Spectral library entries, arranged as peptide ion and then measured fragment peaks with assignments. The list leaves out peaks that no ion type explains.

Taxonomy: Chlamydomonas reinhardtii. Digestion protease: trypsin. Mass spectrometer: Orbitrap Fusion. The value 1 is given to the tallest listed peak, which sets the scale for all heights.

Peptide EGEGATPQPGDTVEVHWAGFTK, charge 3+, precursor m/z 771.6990
169.061 0.13 b2-18
187.071 0.18 b2
198.123 0.11 internal-PQ-28
226.118 0.68 internal-PQ
248.161 0.12 y2
270.108 0.23 internal-PGD
298.103 0.12 b3-18
355.124 0.34 b4-18
371.156 0.11 internal-PGDT
398.167 0.12 internal-QPGD
426.161 0.19 b5-18
452.249 0.13 y4
470.225 0.08 internal-PGDTV
495.220 0.09 internal-PQPGD
523.286 0.18 y5
527.210 0.42 b6-18
545.220 0.15 b6
637.828 0.10 y11^2
709.367 0.22 y6
827.897 0.10 y15-17^2
846.426 0.28 y7
876.430 0.11 y16-17^2
884.937 1.00 y16^2
935.459 0.20 y17^2
945.491 0.11 y8
999.490 0.08 y19^2
1074.534 0.19 y9
1173.605 0.08 y10
1543.754 0.22 y14
How sure: 0.99

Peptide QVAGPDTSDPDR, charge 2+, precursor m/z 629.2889
175.119 0.37 y1
200.140 0.69 a2
210.123 0.19 b2-18
213.086 0.10 internal-PD
228.133 0.15 b2
282.145 0.16 b3-17
387.198 1.00 y3
589.259 0.15 y5
620.279 0.35 precursor-18^2
690.299 0.44 y6
853.362 0.12 b9-18
902.375 0.13 y8
959.399 0.41 y9
1030.431 0.70 y10
How sure: 0.99

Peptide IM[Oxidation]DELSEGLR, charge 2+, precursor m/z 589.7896
175.119 0.09 y1
197.128 0.09 b2-64
261.127 0.19 b2
263.069 0.07 internal-M[Oxidation]D
312.154 0.04 b3-64
328.196 0.04 y3-17
345.224 0.12 y3
376.153 0.10 b3
392.111 0.09 internal-M[Oxidation]DE
474.266 0.07 y4
501.248 0.08 y9-64^2
505.196 0.11 b4
533.248 0.19 y9^2
557.791 0.33 precursor-64^2
561.299 0.39 y5
580.785 0.04 precursor-18^2
674.383 0.35 y6
785.414 0.05 y7-18
803.427 0.23 y7
900.442 0.08 y8-18
918.452 1.00 y8
1001.491 0.19 y9-64
1065.490 0.19 y9
How sure: 0.99

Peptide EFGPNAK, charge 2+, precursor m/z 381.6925
120.081 0.61 immonium F
127.087 0.11 internal-GP-28
129.102 0.23 y1-18
130.086 0.15 y1-17
147.113 0.23 y1
155.082 0.07 internal-GP
200.139 0.07 y2-18
201.123 0.05 y2-17
212.103 0.14 internal-PN
215.126 0.26 y4^2
218.150 0.23 y2
243.637 0.23 y5^2
249.123 0.25 a2
259.107 0.34 b2-18
269.124 0.12 internal-GPN
283.140 0.09 internal-PNA
315.165 0.09 y3-17
332.192 0.21 y3
340.161 0.16 internal-GPNA
412.218 0.06 y4-17
429.245 0.37 y4
469.241 0.12 y5-17
486.267 1.00 y5
633.336 0.05 y6
How sure: 0.99